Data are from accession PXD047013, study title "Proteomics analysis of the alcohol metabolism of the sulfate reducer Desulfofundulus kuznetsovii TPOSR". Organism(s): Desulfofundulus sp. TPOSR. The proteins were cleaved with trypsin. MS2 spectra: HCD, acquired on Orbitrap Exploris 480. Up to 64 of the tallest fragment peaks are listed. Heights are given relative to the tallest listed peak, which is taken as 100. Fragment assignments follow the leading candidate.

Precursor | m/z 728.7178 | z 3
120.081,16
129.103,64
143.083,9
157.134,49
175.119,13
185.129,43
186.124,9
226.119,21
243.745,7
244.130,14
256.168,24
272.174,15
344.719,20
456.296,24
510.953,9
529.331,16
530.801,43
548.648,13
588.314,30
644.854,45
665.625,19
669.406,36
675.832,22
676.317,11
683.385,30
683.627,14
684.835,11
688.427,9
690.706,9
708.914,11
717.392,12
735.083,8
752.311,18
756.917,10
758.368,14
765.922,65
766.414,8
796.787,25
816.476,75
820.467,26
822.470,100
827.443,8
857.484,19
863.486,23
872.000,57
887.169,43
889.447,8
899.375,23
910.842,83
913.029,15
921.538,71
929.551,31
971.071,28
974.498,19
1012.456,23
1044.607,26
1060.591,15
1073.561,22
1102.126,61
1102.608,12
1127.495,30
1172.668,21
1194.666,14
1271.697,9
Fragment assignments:
| m/z | ion |
|---|---|
| 175.119 | y(1)+ +R |
| 272.174 | y(2)+ +P |
| 456.296 | y(4)+ +AL |
| 669.406 | y(6)+ +NV |
| 816.476 | y(7)+ +F |
| 929.551 | y(8)+ +L |
| 529.331 | y(9)++ +K |
| 1172.668 | y(10)+ +D |
| 752.311 | b(6)+ |
| 899.375 | b(7)+ +F |
| 1012.456 | b(8)+ +I |
| 1127.495 | b(9)+ +D |
| 684.835 | b(11)++ +KL |
| 758.368 | b(12)++ +F |
| 675.832 | b(11)-H2O++ |
| 676.317 | b(11)-NH3++ |
| 120.081 | imm F |
Candidate: GDRMYEFIDKLFNVALPR
Confidence in the match: 99%
Other contenders: nothing close
Mods: none
Elemental formula: C100H154N26O27S
Theoretical neutral mass: 2183.1197 Da
Bond coverage: 10 of 17
Source protein: Large ribosomal subunit protein uL5 (rplE, A0A1M6G908)
Protein positions: 93-110